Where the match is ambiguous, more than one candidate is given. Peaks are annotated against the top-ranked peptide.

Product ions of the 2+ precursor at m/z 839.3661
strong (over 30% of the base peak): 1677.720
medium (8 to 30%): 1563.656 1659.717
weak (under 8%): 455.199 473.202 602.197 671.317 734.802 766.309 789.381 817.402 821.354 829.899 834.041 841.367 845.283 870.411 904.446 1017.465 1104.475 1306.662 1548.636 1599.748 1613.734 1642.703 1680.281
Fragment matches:
671.317  y5
870.411  y7
1017.465  y8
1104.475  y9
1563.656  y14
473.202  b5
1677.720  precursor
Assignment: NPSSSTSM(ox)AQFDAYR
P(correct): 90%
Elemental formula: C69H104N20O27S | Monoisotopic mass: 1676.7100 Da | Bonds covered: 6 of 14 | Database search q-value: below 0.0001 | Observed mass: 1676.718 Da | Order not fixed by the main ion series: P2-S5, A9-Q10, F11-R15

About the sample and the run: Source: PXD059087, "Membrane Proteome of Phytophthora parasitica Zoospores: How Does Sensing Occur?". Taxonomy: Phytophthora nicotianae. Recorded for this sample: material: zoospore flagella membrane fraction; time: zoospore stage; medium: V8 liquid medium, then 2% water agar for 7 days, zoospores released in water; extract: membrane-enriched (Mem-PER), SDS-PAGE gel band in-gel tryptic digest. Proteolysis was carried out with trypsin. What were the spectra measured on? timsTOF Pro.